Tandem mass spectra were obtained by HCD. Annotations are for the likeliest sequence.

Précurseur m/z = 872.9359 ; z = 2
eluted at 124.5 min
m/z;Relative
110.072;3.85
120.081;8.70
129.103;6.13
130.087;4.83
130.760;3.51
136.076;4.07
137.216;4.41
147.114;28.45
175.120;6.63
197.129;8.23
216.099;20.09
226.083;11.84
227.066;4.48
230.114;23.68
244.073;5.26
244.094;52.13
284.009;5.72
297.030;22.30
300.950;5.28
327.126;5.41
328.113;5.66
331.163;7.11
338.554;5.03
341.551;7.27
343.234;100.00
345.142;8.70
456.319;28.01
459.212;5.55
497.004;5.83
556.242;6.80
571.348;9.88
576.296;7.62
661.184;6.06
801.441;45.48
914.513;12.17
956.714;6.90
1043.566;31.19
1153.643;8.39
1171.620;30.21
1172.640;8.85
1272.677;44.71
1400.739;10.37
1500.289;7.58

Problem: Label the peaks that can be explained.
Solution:
y1+ +K	147.11
y3+ +PV	343.23
y4+ +I	456.32
y5+ +D	571.35
y7+ +TE	801.44
y8+ +I	914.51
y9+ +E	1043.57
y10+ +Q	1171.62
y11+ +T	1272.68
y12+ +Q	1400.74
b2+ +NE	244.09
b3+ +T	345.14
y1-H2O+	129.10
y1-NH3+	130.09
b2-H2O+	226.08
b2-NH3+	227.07
b3-H2O+	327.13
b3-NH3+	328.11
b5-H2O+	556.24
a2+	216.10
internal-PV	197.13
internal-TQ	230.11
internal-TQT	331.16
internal-ITED	459.21

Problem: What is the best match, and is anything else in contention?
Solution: NETQTQEITEDIPVK
Reliability: confident, 99%

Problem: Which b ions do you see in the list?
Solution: b2 and b3.